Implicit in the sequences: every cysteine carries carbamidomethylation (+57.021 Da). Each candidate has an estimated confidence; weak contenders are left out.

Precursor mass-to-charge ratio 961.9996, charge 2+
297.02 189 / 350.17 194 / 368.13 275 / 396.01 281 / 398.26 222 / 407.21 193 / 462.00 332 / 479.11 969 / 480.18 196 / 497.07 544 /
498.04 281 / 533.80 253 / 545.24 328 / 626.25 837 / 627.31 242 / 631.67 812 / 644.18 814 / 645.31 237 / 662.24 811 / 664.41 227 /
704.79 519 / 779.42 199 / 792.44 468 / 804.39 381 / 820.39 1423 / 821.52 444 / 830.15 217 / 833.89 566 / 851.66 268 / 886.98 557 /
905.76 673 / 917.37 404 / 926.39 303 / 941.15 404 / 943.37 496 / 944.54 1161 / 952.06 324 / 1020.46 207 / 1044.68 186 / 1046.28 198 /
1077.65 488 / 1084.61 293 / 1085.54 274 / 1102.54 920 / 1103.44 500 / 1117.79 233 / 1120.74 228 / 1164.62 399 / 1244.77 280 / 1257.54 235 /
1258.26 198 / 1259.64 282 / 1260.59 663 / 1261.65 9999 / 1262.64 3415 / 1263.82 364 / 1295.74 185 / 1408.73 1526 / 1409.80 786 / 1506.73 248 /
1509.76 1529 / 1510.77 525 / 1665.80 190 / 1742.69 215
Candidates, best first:
- EQGVTFPSGDIQEQLIR(+6.02) - firm, 99%
Modified residues: a heavy SILAC label on R17; Formula: C77[13C]6H133N23O29; Precursor error: +0.3 ppm; Explained intensity: 58%; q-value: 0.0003; Observed mass: 1921.985 Da; Order taken from the database: E1-V4, D10-I11, E13-Q14
Annotation:
m/z 1261.65: y(11)
m/z 1262.64: y(11) isotope
m/z 1509.76: y(13)
m/z 1408.73: y(12)
m/z 644.18: b(6)-H2O
m/z 631.67: y(11)^2+
m/z 662.24: b(6)
m/z 1409.80: y(12) isotope
m/z 497.07: b(5)-H2O
m/z 1510.77: y(13) isotope
m/z 704.79: y(12)^2+
m/z 1077.65: y(9)
m/z 792.44: y(6)
m/z 1164.62: y(10)
m/z 1259.64: b(12)
m/z 664.41: y(5)
m/z 1742.69: b(16)
m/z 1020.46: y(8)
m/z 407.21: y(3)
m/z 297.02: b(3)-H2O

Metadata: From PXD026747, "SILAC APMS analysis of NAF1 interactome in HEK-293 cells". The sample analysed here came from Homo sapiens. Experimental condition: strain: Flp-In T-REx 293; material: cells; time: 3 h induction. Proteolysis was carried out with trypsin. Instrument of acquisition: LTQ Orbitrap Elite. Expect fragment mass errors of up to 0.5 m/z.